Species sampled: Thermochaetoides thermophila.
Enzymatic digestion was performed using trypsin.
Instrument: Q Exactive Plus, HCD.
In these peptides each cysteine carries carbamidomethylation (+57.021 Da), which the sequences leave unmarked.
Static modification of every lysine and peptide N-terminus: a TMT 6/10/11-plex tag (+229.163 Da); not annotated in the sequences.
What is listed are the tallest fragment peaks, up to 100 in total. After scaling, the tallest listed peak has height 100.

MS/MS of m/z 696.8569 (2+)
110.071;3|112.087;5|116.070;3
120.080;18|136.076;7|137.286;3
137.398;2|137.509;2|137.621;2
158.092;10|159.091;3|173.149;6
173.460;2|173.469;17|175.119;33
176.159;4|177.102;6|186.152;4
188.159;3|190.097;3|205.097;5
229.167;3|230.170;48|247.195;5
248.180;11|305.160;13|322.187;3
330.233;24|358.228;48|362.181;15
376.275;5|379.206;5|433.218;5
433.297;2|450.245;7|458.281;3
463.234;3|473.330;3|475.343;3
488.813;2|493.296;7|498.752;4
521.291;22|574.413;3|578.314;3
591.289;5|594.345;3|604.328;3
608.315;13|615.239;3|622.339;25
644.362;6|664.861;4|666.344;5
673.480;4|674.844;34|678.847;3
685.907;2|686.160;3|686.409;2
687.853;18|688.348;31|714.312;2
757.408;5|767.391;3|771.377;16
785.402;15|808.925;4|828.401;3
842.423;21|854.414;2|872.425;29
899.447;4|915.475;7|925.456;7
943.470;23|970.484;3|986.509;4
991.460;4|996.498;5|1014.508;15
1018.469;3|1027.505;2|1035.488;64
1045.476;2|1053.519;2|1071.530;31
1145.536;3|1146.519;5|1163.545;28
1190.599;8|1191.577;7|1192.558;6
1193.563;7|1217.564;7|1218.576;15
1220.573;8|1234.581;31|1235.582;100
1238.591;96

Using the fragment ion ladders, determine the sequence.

The precursor has m/z 696.8569 and charge 2+, which gives a neutral mass of 1391.699 Da.

With water plus a proton (19.018) as the starting point, the y ladder from the C-terminus reads:
y1 175.119: +156.101 = R
y2 322.187: +147.068 = F
y3 379.206: +57.019 = G
y4 450.245: +71.039 = A
y6 608.315: +158.070 = maybe A + S, or G + T; order not shown
y7 771.377: +163.062 = Y
y8 872.425: +101.048 = T
y9 1035.488: +163.063 = Y
From the end of the y ladder to the whole peptide (MH+): 357.22 = Q with the terminal +229.16

b fragments, read from the N-terminus, starting with one proton (1.007):
b1 358.228: +357.221 = Q with the terminal +229.16
b2 521.291: +163.063 = Y
b3 622.339: +101.048 = T
b4 785.402: +163.063 = Y
b5 842.423: +57.021 = G
b6 943.470: +101.047 = T
b7 1014.508: +71.038 = A
b8 1071.530: +57.022 = G
From the last b ion to the whole peptide (MH+, less water): 303.17 = maybe F + R; order not shown

Record: peptide QYTYGTAGFR, matched; mass 1391.704 Da, calculated.

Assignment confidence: firm
Peak assignments: 1035.488 (y9+), 358.228 (b1+), 230.170 (intact tag), 175.119 (y1+), 1071.530 (b8+), 688.348 (p-NH3++), 872.425 (y8+), 622.339 (b3+), 330.233 (a1+), 943.470 (b6+), 521.291 (b2+), 842.423 (b5+), 120.080 (immonium F), 687.853 (p-H2O++), 771.377 (y7+), 785.402 (b4+), 362.181 (y3-NH3+), 1014.508 (b7+), 305.160 (y2-NH3+), 608.315 (y6+), 158.092 (y1-NH3+), 915.475 (a6+), 136.076 (immonium Y), 493.296 (a2+), 925.456 (b6-H2O+), 450.245 (y4+), 177.102 (internal GF-CO), 996.498 (b7-H2O+), 433.218 (y4-NH3+), 112.087 (immonium R-NH3), 379.206 (y3+), 757.408 (a4+), 205.097 (internal GF), 591.289 (y6-NH3+), 986.509 (a7+), 1018.469 (y9-NH3+), 604.328 (b3-H2O+), 322.187 (y2+), 594.345 (a3+), 767.391 (b4-H2O+), 854.414 (y8-H2O+), 1053.519 (b8-H2O+)